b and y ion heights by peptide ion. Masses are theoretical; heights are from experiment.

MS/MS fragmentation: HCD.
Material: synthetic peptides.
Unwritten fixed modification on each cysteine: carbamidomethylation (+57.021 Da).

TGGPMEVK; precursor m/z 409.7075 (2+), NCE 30
pic 717.360 intensité 100 y7 | pic 302.162 intensité 90 y5^2+ | pic 159.076 intensité 83 b2 | pic 660.339 intensité 74 y6 | pic 603.317 intensité 60 y5 | pic 147.113 intensité 52 y1 |
pic 506.264 intensité 44 y4 | pic 246.181 intensité 42 y2 | pic 375.224 intensité 30 y3 | pic 330.673 intensité 26 y6^2+ | pic 216.098 intensité 25 b3 | pic 444.191 intensité 8 b5 |
pic 359.184 intensité 3 y7^2+ | pic 573.234 intensité 3 b6

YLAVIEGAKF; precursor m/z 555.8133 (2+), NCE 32
pic 834.472 intensité 100 y8 | pic 277.155 intensité 69 b2 | pic 664.366 intensité 41 y6 | pic 348.192 intensité 35 b3 | pic 294.181 intensité 28 y2 | pic 763.435 intensité 26 y7 |
pic 422.240 intensité 24 y4 | pic 551.282 intensité 23 y5 | pic 947.556 intensité 13 y9 | pic 166.086 intensité 12 y1 | pic 447.260 intensité 6 b4 | pic 365.218 intensité 5 y3 |
pic 817.445 intensité 2 b8

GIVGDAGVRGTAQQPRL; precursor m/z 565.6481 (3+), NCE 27
pic 713.381 intensité 100 y14^2+ | pic 762.916 intensité 47 y15^2+ | pic 627.357 intensité 33 y12^2+ | pic 171.113 intensité 20 b2 | pic 684.871 intensité 16 y13^2+ | pic 591.839 intensité 13 y11^2+ |
pic 270.181 intensité 5 b3 | pic 385.256 intensité 3 y3 | pic 442.230 intensité 1 b5 | pic 563.328 intensité 1 y10^2+ | pic 782.421 intensité 1 b16^2+

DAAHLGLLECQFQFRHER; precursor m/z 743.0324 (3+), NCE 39
pic 860.423 intensité 100 y13^2+ | pic 175.119 intensité 83 y1 | pic 395.167 intensité 67 b4 | pic 916.965 intensité 66 y14^2+ | pic 187.071 intensité 38 b2 | pic 441.220 intensité 36 y3 |
pic 654.307 intensité 22 y9^2+ | pic 775.370 intensité 14 y11^2+ | pic 985.494 intensité 14 y15^2+ | pic 508.251 intensité 11 b5 | pic 565.273 intensité 10 b6 | pic 304.162 intensité 9 y2 |
pic 718.828 intensité 9 y10^2+ | pic 831.912 intensité 9 y12^2+ | pic 258.108 intensité 8 b3 | pic 678.357 intensité 5 b7 | pic 744.390 intensité 5 y5 | pic 574.291 intensité 4 y8^2+ |
pic 872.449 intensité 4 y6 | pic 920.484 intensité 4 b9 | pic 1019.517 intensité 4 y7 | pic 1307.606 intensité 4 y9 | pic 460.745 intensité 3 b9^2+

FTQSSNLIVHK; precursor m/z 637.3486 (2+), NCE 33
pic 897.515 intensité 100 y8 | pic 284.172 intensité 87 y2 | pic 383.240 intensité 55 y3 | pic 810.483 intensité 38 y7 | pic 1025.574 intensité 38 y9 | pic 496.324 intensité 29 y4 |
pic 249.123 intensité 27 b2 | pic 147.113 intensité 20 y1 | pic 723.451 intensité 17 y6 | pic 609.408 intensité 13 y5 | pic 563.814 intensité 12 y10^2+ | pic 1126.621 intensité 9 y10 |
pic 513.291 intensité 7 y9^2+ | pic 778.373 intensité 6 b7 | pic 990.525 intensité 6 b9 | pic 377.182 intensité 4 b3 | pic 464.214 intensité 4 b4 | pic 1127.584 intensité 4 b10 |
pic 405.745 intensité 2 y7^2+ | pic 449.261 intensité 2 y8^2+

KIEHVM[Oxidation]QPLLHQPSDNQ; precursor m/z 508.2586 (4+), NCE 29
pic 508.288 intensité 100 b4 | pic 147.076 intensité 84 y1 | pic 441.729 intensité 61 b7^2+ | pic 590.638 intensité 56 b15^3+ | pic 490.934 intensité 47 b12^3+ | pic 735.898 intensité 36 b12^2+ |
pic 628.653 intensité 34 b16^3+ | pic 552.296 intensité 32 b14^3+ | pic 671.869 intensité 25 b11^2+ | pic 885.454 intensité 24 b15^2+ | pic 490.255 intensité 21 b8^2+ | pic 377.699 intensité 18 b6^2+ |
pic 546.797 intensité 13 b9^2+ | pic 607.356 intensité 10 b5 | pic 603.339 intensité 9 b10^2+ | pic 448.248 intensité 8 b11^3+ | pic 882.450 intensité 8 b7 | pic 523.285 intensité 7 b13^3+ |
pic 754.392 intensité 7 b6 | pic 371.229 intensité 4 b3 | pic 827.940 intensité 4 b14^2+ | pic 261.119 intensité 3 y2 | pic 1205.671 intensité 3 b10 | pic 242.186 intensité 2 b2 |
pic 304.182 intensité 2 b5^2+

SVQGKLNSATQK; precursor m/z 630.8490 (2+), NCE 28
pic 537.799 intensité 100 y10^2+ | pic 946.532 intensité 85 y9 | pic 761.415 intensité 50 y7 | pic 1074.590 intensité 40 y10 | pic 187.108 intensité 35 b2 | pic 315.166 intensité 25 b3 |
pic 648.331 intensité 25 y6 | pic 147.113 intensité 15 y1 | pic 376.219 intensité 15 y3 | pic 613.367 intensité 15 b6 | pic 889.510 intensité 15 y8 | pic 275.171 intensité 10 y2 |
pic 372.188 intensité 10 b4 | pic 473.769 intensité 10 y9^2+ | pic 500.283 intensité 10 b5 | pic 534.288 intensité 10 y5 | pic 587.333 intensité 10 y11^2+ | pic 885.479 intensité 10 b9 |
pic 986.527 intensité 10 b10 | pic 1114.585 intensité 10 b11 | pic 447.256 intensité 5 y4

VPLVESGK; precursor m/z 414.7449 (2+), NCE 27
pic 365.211 intensité 100 y7^2+ | pic 632.361 intensité 23 y6 | pic 729.414 intensité 22 y7 | pic 519.277 intensité 18 y5 | pic 197.128 intensité 5 b2 | pic 291.166 intensité 5 y3 |
pic 420.209 intensité 5 y4 | pic 310.213 intensité 2 b3 | pic 147.113 intensité 1 y1